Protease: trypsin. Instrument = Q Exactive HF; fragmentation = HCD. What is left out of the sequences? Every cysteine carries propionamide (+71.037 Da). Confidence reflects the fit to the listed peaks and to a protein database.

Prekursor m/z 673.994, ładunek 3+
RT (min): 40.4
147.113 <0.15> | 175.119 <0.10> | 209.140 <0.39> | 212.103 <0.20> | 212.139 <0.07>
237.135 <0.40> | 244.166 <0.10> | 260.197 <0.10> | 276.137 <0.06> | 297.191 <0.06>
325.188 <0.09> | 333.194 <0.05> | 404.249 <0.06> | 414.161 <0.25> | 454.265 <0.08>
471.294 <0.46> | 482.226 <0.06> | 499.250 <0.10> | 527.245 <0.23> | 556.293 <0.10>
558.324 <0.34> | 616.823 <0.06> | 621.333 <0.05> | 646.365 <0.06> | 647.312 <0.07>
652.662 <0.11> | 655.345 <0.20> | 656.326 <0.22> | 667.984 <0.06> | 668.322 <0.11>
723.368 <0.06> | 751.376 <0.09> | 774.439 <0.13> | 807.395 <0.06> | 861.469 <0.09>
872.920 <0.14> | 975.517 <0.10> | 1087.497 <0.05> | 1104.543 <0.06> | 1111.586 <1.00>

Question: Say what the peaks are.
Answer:
- 147.113: y1 +K
- 404.249: y4 +ASV
- 646.365: y6 +IE
- 774.439: y8 +GA
- 861.469: y9 +S
- 975.517: y10 +N
- 1104.543: y11 +E
- 616.823: y12(2+) +K
- 751.376: y15(2+) +GPD
- 872.920: y17(2+) +DQ
- 276.137: b2 +M[Oxidation]K
- 212.139: b2-CH4SO
- 652.662: prec-CH4SO(3+)
- 667.984: prec-H2O(3+)
- 668.322: prec-NH3(3+)

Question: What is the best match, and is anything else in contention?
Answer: M[Oxidation]KDQGPDKENSGAIEASVK
Est. probability: 99%